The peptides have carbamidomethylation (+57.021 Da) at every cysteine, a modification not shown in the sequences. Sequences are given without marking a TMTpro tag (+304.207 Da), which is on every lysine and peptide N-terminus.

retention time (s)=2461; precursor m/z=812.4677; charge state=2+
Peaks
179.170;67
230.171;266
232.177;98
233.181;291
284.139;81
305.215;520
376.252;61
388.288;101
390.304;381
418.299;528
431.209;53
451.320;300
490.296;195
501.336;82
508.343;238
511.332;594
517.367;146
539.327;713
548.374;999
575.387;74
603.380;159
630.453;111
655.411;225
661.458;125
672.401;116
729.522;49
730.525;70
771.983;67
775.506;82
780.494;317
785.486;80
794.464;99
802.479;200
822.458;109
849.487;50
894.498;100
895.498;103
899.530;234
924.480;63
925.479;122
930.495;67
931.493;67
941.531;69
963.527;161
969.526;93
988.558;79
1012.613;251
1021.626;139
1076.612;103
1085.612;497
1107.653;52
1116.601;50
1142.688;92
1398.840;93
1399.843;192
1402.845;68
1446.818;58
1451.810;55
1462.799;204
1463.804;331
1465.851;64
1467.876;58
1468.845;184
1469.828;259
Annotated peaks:
| m/z | ion |
|---|---|
| 539.327 | b2 |
| 511.332 | a2 |
| 305.215 | cleaved tag |
| 1085.612 | y6 |
| 451.320 | y1 |
| 508.343 | y2 |
| 655.411 | y3 |
| 802.479 | y4 |
| 822.458 | b4 |
| 794.464 | a4 |
| 969.526 | b5 |
| 988.558 | y5 |
| 941.531 | a5 |
| 431.209 | internal PWF |
| 1116.601 | b6 |
Match: PHPWFFGK - 0.99
Modifications: only the fixed ones
Theoretical neutral mass: 1622.9219 Da
Error: -0.6 ppm
Explained intensity: 33%
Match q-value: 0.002
Species: Homo sapiens
Measured neutral mass: 1622.921 Da

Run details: Source species: Homo sapiens. Experimental condition: material: cells; health: childhood B cell precursor acute lymphoblastic leukemia; extract: soluble protein after heat treatment; fraction: 56. Digest: trypsin. Instrument: Q Exactive HF, HCD.